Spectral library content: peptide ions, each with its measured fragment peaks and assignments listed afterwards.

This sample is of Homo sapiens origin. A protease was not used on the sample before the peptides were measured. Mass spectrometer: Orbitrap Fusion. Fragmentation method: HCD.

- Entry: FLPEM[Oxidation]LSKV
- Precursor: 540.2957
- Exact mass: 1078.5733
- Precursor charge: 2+
m/z | 相対強度 | 帰属
84.045 | 192 | imm E-18
84.081 | 334 | imm K-17
86.097 | 999 | imm L/I
101.071 | 92 | 
102.055 | 60 | imm E
110.072 | 161 | 
118.087 | 124 | y1
120.081 | 762 | imm F
129.103 | 541 | 
132.103 | 85 | 
136.076 | 219 | 
143.119 | 61 | 
157.098 | 48 | 
157.134 | 114 | 
173.130 | 106 | int. LS-28
173.483 | 229 | 
183.114 | 67 | int. LS-18
185.129 | 59 | 
197.130 | 68 | 
199.109 | 69 | int. PE-28
199.181 | 56 | 
201.124 | 51 | int. LS
216.134 | 66 | int. SK
226.119 | 56 | 
227.104 | 154 | int. PE
229.120 | 55 | 
233.166 | 551 | a2
243.135 | 48 | 
259.075 | 48 | 
261.162 | 261 | b2
301.061 | 83 | 
310.142 | 53 | 
333.216 | 51 | y3
374.140 | 147 | int. PEM[Oxidation]
378.222 | 76 | y7-64^2+
410.221 | 688 | y7^2+
447.730 | 102 | 
456.259 | 74 | 
481.759 | 106 | b8^2+
487.222 | 47 | 
496.258 | 242 | 
520.112 | 56 | 
522.630 | 49 | 
531.289 | 120 | precursor-18^2+
531.784 | 93 | precursor-17^2+
535.020 | 46 | 
535.150 | 55 | 
544.389 | 61 | 
552.831 | 69 | 
564.376 | 55 | 
574.261 | 48 | int. PEM[Oxidation]LS
592.285 | 77 | 
603.329 | 90 | 
613.929 | 46 | 
702.354 | 85 | int. PEM[Oxidation]LSK
722.241 | 84 | 
722.378 | 59 | y6
755.436 | 162 | y7-64
799.341 | 68 | 
819.434 | 908 | y7
834.411 | 51 | b7
850.430 | 48 | 
878.426 | 152 | 
962.509 | 51 | b8
Certainty: 0.98

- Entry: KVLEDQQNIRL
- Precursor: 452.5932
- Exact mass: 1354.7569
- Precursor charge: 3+
m/z | 相対強度 | 帰属
101.071 | 155 | imm Q
102.055 | 62 | imm E
110.071 | 56 | 
120.081 | 45 | 
129.066 | 80 | 
129.102 | 480 | 
132.102 | 109 | y1
136.076 | 54 | 
140.118 | 81 | 
173.484 | 57 | 
175.119 | 75 | 
181.061 | 53 | 
183.149 | 97 | 
197.165 | 142 | 
200.139 | 84 | 
210.160 | 79 | b2-18
215.139 | 63 | int. LE-28
226.082 | 54 | 
227.066 | 54 | 
228.171 | 108 | b2
233.132 | 48 | 
240.098 | 53 | 
243.134 | 67 | int. LE
244.093 | 101 | int. DQ
253.166 | 78 | 
271.177 | 97 | y2-17
288.203 | 500 | y2
298.188 | 46 | 
313.193 | 64 | 
313.260 | 51 | a3
322.198 | 73 | y5^2+
323.244 | 86 | b3-18
337.114 | 79 | 
341.255 | 282 | b3
355.125 | 65 | 
357.195 | 89 | b6^2+
365.708 | 81 | 
385.219 | 56 | 
401.287 | 439 | y3
402.246 | 143 | 
421.224 | 73 | b7^2+
426.714 | 63 | 
435.232 | 63 | y7-17^2+
440.913 | 56 | 
441.242 | 78 | 
446.588 | 63 | precursor-18^3+
446.918 | 168 | precursor-17^3+
470.297 | 204 | b4
478.244 | 58 | b8^2+
498.303 | 80 | y4-17
513.278 | 63 | 
515.330 | 999 | y4
526.297 | 50 | 
567.312 | 58 | b5-18
585.324 | 304 | b5
602.350 | 382 | 
606.372 | 46 | 
612.838 | 77 | b10^2+
626.361 | 234 | y5-17
643.388 | 480 | y5
713.381 | 235 | b6
730.406 | 56 | 
737.392 | 120 | 
754.418 | 58 | y6-17
Certainty: 0.99

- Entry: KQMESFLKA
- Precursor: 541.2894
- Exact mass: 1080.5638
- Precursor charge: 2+
m/z | 相対強度 | 帰属
84.045 | 32 | imm E-18
84.078 | 25 | 
84.081 | 664 | imm K-17
86.097 | 170 | imm L/I
101.071 | 31 | imm Q
101.108 | 40 | a1
102.055 | 26 | imm E
104.053 | 30 | imm M
110.072 | 46 | 
120.081 | 133 | imm F
129.094 | 27 | 
129.097 | 36 | 
129.103 | 999 | 
136.076 | 24 | 
146.129 | 22 | 
167.082 | 33 | 
173.477 | 24 | 
173.487 | 41 | 
199.072 | 22 | 
201.125 | 57 | y2-17
205.098 | 26 | 
218.151 | 137 | y2
222.125 | 25 | 
235.109 | 20 | 
239.152 | 42 | b2-18
240.136 | 65 | b2-17
242.188 | 48 | 
243.081 | 21 | 
257.163 | 29 | b2
261.092 | 39 | 
330.114 | 30 | int. MES-18
346.141 | 22 | int. ESF-18
348.125 | 30 | int. MES
348.193 | 17 | int. SFL
364.151 | 16 | int. ESF
388.204 | 21 | b3
389.153 | 18 | int. QME
458.171 | 21 | 
467.197 | 17 | 
474.211 | 32 | 
477.182 | 21 | 
483.216 | 21 | 
505.774 | 33 | 
532.254 | 16 | 
532.781 | 66 | precursor-17^2+
580.281 | 17 | 
588.215 | 16 | 
604.278 | 21 | b5
605.241 | 17 | 
646.304 | 23 | 
694.382 | 25 | y6
706.331 | 16 | 
716.311 | 17 | 
751.349 | 89 | b6
753.399 | 27 | 
819.407 | 19 | 
825.424 | 76 | y7
836.437 | 38 | a7
846.426 | 36 | b7-18
847.411 | 35 | b7-17
864.434 | 176 | b7
894.385 | 22 | 
936.457 | 35 | y8-17
953.482 | 100 | y8
Certainty: 0.99

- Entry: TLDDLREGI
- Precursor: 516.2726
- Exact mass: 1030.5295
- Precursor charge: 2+
m/z | 相対強度 | 帰属
84.044 | 64 | imm E-18
84.081 | 67 | 
86.096 | 488 | imm L/I
90.822 | 31 | 
101.071 | 114 | 
102.055 | 43 | imm E
110.071 | 37 | 
115.087 | 19 | 
118.086 | 49 | 
120.081 | 28 | 
129.102 | 91 | 
132.102 | 86 | y1
136.076 | 153 | 
142.123 | 28 | 
143.118 | 78 | 
157.134 | 44 | 
169.134 | 31 | 
173.129 | 25 | 
173.477 | 20 | 
173.486 | 40 | 
183.113 | 19 | 
187.144 | 852 | a2
189.124 | 18 | y2
197.129 | 42 | b2-18
199.181 | 81 | 
201.124 | 29 | int. LD-28
202.108 | 29 | 
203.139 | 23 | 
215.139 | 268 | b2
226.156 | 23 | 
227.176 | 60 | 
229.118 | 43 | int. LD
235.119 | 23 | 
253.166 | 54 | 
330.167 | 38 | b3
402.739 | 20 | 
425.178 | 20 | 
434.182 | 44 | 
437.252 | 25 | 
443.307 | 18 | 
445.194 | 18 | b4
451.232 | 20 | 
457.241 | 33 | y4-17
466.182 | 24 | 
466.685 | 34 | 
474.267 | 142 | y4
483.716 | 61 | 
484.219 | 79 | 
500.247 | 22 | int. DDLR
507.271 | 55 | precursor-18^2+
587.352 | 378 | y5
602.309 | 27 | 
625.988 | 25 | 
641.407 | 21 | 
697.405 | 19 | 
702.378 | 165 | y6
704.322 | 36 | 
714.377 | 21 | b6
799.393 | 22 | y7-18
800.380 | 22 | y7-17
804.467 | 50 | 
817.405 | 999 | y7
900.444 | 25 | b8
930.488 | 45 | y8
Certainty: 0.99

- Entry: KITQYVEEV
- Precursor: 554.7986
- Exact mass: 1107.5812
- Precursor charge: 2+
m/z | 相対強度 | 帰属
84.045 | 358 | imm E-18
84.081 | 527 | imm K-17
86.097 | 919 | imm L/I
102.056 | 511 | imm E
118.087 | 892 | y1
120.082 | 556 | 
129.103 | 668 | 
136.077 | 833 | imm Y
159.093 | 104 | 
183.115 | 422 | 
186.126 | 117 | 
199.183 | 127 | 
200.141 | 518 | 
221.115 | 116 | 
227.178 | 95 | 
228.137 | 256 | 
229.121 | 828 | y2-18
230.116 | 221 | int. TQ
235.147 | 93 | int. YV-28
241.084 | 167 | int. EE-18
247.131 | 296 | y2
249.162 | 341 | 
259.095 | 163 | int. EE
263.142 | 490 | int. YV
273.126 | 157 | 
277.158 | 153 | 
291.137 | 196 | 
343.238 | 112 | b3
348.159 | 228 | 
358.165 | 199 | y3-18
376.176 | 193 | y3
391.202 | 144 | int. QYV
393.181 | 186 | int. TQY
400.260 | 97 | 
404.223 | 93 | 
431.742 | 123 | b7^2+
447.229 | 132 | 
471.298 | 204 | b4
483.736 | 363 | 
492.251 | 110 | int. TQYV
496.264 | 397 | b8^2+
545.799 | 192 | precursor-18^2+
549.310 | 96 | 
633.328 | 278 | 
634.363 | 320 | b5
638.311 | 101 | y5
662.395 | 95 | 
663.302 | 529 | 
704.366 | 190 | 
705.438 | 99 | a6
719.437 | 225 | 
733.433 | 730 | b6
762.371 | 147 | 
795.408 | 136 | 
817.452 | 213 | 
819.393 | 363 | 
829.464 | 127 | 
830.467 | 268 | 
831.468 | 311 | 
862.477 | 999 | b7
882.503 | 464 | 
883.415 | 221 | 
889.523 | 146 | 
991.520 | 950 | b8
Certainty: 0.99

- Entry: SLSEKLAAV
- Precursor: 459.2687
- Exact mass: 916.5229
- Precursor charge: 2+
m/z | 相対強度 | 帰属
79.712 | 18 | 
84.044 | 16 | imm E-18
84.081 | 169 | imm K-17
86.096 | 454 | imm L/I
87.055 | 62 | 
110.071 | 46 | 
118.086 | 171 | y1
120.081 | 86 | 
128.107 | 47 | 
129.102 | 278 | 
132.102 | 46 | 
143.081 | 14 | int. AA
143.118 | 42 | 
155.118 | 27 | 
157.133 | 29 | int. LA-28
173.128 | 999 | a2
173.480 | 35 | 
185.128 | 31 | int. LA
189.087 | 20 | int. SE-28
189.123 | 95 | y2
197.165 | 16 | 
201.123 | 362 | b2
217.082 | 31 | int. SE
224.176 | 18 | 
225.043 | 16 | 
225.098 | 16 | 
233.165 | 16 | 
239.095 | 24 | 
240.134 | 34 | int. EK-18
258.145 | 18 | int. EK
288.155 | 22 | b3
299.062 | 16 | 
313.223 | 15 | int. KLA
327.167 | 15 | int. SEK-18
345.177 | 31 | int. SEK
384.260 | 38 | int. KLAA
385.729 | 28 | 
391.724 | 16 | b8-18^2+
398.204 | 15 | 
400.729 | 23 | b8^2+
412.850 | 14 | 
416.214 | 27 | 
440.250 | 72 | 
450.263 | 165 | precursor-18^2+
501.340 | 44 | y5
525.943 | 42 | 
526.278 | 18 | 
529.298 | 95 | 
545.292 | 18 | b5
572.339 | 17 | 
600.335 | 103 | 
630.383 | 48 | y6
640.366 | 17 | b6-18
658.377 | 37 | b6
673.398 | 28 | 
691.378 | 15 | 
699.404 | 17 | y7-18
716.339 | 24 | 
717.413 | 648 | y7
729.413 | 80 | b7
782.439 | 19 | b8-18
785.425 | 21 | 
786.447 | 14 | 
800.450 | 167 | b8
Certainty: 0.99